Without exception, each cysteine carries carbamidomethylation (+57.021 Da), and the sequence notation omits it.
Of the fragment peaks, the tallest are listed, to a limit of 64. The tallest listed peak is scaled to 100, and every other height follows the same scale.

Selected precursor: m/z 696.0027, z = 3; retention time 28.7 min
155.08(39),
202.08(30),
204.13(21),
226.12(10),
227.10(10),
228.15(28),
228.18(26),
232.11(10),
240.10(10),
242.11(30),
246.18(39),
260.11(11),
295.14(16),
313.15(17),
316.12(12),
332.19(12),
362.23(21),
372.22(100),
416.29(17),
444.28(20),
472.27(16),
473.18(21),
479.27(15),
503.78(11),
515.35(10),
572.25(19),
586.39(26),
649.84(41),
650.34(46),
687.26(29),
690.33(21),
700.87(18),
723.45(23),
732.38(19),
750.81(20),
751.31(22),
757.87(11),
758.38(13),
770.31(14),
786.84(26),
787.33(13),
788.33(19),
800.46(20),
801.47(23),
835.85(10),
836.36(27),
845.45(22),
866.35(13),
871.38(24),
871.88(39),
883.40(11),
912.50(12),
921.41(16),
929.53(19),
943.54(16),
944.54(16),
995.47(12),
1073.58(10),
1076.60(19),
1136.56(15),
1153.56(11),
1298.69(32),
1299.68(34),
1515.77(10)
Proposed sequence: PGSACVDTPEEGYHAVAVVK - 0.99
PTMs: only the fixed ones
Theoretical neutral mass: 2084.9837 Da
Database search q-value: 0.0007
Taxon: Equus caballus
Measured neutral mass: 2084.986 Da
Order not shown by the fragments: P1-G2, D7-T8, P9-E11, G12-Y13, V19-K20
Fragment annotation: 155.08 is b2, 242.11 is b3, 246.18 is y2, 295.14 is b4-H2O, 313.15 is b4, 362.23 is y7^2, 416.29 is y4, 472.27 is y9^2, 473.18 is b5, 515.35 is y5, 572.25 is b6, 586.39 is y6, 649.84 is y12^2, 650.34 is y12^2 13C, 690.33 is parent-NH3^3, 723.45 is y7, 750.81 is b14^2, 751.31 is b14^2 13C, 757.87 is y14^2, 770.31 is b8-H2O, 788.33 is b8, 835.85 is b16^2, 871.38 is b17^2, 871.88 is b17^2 13C, 943.54 is y9, 944.54 is y9 13C, 1298.69 is y12

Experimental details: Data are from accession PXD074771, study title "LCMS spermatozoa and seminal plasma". Sampled organism(s): Equus caballus. Sample conditions: material: seminal plasma. Peptides were generated by digestion with trypsin. Acquisition details: instrument Q Exactive HF, fragmentation HCD.